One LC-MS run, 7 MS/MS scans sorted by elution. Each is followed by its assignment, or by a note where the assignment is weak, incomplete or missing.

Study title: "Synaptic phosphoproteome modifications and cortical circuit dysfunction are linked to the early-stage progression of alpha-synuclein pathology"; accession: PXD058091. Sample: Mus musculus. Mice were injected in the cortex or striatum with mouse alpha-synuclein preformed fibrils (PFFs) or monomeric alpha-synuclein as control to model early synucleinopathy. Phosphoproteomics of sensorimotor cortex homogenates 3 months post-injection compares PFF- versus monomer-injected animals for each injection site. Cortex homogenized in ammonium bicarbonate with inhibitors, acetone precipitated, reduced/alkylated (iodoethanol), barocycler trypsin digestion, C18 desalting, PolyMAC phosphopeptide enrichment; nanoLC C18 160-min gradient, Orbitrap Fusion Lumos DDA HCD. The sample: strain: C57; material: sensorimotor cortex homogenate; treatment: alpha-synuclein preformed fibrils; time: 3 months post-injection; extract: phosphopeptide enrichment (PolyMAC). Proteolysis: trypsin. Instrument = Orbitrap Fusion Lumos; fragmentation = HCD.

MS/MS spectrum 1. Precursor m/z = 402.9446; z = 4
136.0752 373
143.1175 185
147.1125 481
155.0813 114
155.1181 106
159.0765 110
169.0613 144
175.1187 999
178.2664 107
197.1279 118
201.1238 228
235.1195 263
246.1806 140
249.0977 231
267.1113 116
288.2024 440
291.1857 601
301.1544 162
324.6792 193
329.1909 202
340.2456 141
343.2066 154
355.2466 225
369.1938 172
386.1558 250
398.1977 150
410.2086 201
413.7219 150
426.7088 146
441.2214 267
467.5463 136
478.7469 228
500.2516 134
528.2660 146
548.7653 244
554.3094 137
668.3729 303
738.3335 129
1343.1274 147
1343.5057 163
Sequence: KGDPDPFDDRHPGR (0.90)
Matched intensity: 23%
Precursor neutral mass: 1607.749 Da
Fragment annotation: y1+ = 175.12, y9++ = 548.77, y3+ = 329.19, y6++ = 369.19, b3+ = 301.15, b4+ = 398.20, y7++ = 426.71

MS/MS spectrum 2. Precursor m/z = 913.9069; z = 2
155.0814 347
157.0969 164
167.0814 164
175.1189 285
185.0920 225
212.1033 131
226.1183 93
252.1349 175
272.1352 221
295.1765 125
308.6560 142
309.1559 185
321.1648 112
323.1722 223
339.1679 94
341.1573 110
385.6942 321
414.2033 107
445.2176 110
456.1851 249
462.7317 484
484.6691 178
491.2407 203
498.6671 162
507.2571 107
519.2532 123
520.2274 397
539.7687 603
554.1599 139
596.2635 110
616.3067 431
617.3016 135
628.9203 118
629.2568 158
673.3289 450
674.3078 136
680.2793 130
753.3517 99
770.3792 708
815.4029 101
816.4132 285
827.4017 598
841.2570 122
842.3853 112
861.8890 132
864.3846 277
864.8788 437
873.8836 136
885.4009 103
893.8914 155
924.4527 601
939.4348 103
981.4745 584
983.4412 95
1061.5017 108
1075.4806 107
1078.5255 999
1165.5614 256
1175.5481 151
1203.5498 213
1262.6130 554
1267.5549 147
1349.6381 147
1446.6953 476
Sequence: none found
Precursor neutral mass: 1825.799 Da

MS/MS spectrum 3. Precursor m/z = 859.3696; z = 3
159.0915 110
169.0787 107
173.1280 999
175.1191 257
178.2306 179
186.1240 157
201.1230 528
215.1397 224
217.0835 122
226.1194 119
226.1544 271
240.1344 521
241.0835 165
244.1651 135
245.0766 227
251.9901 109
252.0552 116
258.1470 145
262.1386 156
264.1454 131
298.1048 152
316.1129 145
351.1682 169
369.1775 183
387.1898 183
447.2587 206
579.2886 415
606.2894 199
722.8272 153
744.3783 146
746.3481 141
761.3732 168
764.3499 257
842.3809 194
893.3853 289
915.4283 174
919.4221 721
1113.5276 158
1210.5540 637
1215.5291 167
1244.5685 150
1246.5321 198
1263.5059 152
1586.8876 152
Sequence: none found
Precursor neutral mass: 2575.087 Da

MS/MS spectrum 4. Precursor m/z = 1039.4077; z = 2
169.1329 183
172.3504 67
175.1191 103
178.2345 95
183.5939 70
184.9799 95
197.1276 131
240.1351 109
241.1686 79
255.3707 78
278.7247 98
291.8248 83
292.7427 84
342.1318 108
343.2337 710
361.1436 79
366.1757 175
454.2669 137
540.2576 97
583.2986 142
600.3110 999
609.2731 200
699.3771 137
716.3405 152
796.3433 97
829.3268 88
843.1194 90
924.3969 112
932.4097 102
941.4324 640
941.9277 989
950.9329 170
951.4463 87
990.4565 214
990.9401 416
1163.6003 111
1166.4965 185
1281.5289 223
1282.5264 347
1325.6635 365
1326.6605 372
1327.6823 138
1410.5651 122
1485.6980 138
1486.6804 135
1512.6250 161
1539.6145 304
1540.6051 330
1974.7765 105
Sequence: unidentified
Precursor neutral mass: 2076.801 Da

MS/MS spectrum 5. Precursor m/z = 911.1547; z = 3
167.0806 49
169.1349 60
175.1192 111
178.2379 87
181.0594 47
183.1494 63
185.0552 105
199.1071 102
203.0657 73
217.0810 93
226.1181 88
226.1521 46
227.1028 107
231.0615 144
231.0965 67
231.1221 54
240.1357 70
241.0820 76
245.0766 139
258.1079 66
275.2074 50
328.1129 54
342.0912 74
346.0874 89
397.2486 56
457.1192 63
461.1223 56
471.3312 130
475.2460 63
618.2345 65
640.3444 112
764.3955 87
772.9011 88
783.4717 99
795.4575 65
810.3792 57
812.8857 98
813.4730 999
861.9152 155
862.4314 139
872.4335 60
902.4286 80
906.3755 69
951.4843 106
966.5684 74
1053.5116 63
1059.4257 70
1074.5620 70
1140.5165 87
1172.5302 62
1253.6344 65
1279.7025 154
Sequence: unassigned
Precursor neutral mass: 2730.442 Da

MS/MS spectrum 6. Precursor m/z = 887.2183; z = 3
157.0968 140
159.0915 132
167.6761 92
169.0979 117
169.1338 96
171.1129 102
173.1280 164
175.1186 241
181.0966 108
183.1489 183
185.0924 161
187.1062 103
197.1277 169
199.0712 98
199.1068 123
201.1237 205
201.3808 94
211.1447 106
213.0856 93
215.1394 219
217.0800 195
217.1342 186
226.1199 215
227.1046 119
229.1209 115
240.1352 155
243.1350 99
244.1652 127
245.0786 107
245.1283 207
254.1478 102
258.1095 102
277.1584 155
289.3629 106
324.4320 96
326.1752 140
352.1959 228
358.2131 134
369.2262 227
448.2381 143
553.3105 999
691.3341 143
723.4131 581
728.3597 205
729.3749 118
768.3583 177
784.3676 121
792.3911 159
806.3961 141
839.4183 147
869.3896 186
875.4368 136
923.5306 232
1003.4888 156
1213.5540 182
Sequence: unassigned
Precursor neutral mass: 2658.633 Da

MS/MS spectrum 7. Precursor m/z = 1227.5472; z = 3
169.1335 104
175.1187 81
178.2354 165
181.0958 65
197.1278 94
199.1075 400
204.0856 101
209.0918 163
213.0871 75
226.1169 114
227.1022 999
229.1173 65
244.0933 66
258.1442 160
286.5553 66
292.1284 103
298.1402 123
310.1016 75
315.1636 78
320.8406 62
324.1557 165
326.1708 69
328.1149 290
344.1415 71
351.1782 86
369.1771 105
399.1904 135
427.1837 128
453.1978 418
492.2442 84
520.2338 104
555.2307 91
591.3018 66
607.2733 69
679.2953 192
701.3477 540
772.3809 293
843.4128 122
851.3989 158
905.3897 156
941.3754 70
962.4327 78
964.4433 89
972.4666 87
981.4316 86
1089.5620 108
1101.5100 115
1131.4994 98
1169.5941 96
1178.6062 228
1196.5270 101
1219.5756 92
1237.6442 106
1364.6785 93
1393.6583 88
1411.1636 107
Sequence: no peptide assigned
Precursor neutral mass: 3679.620 Da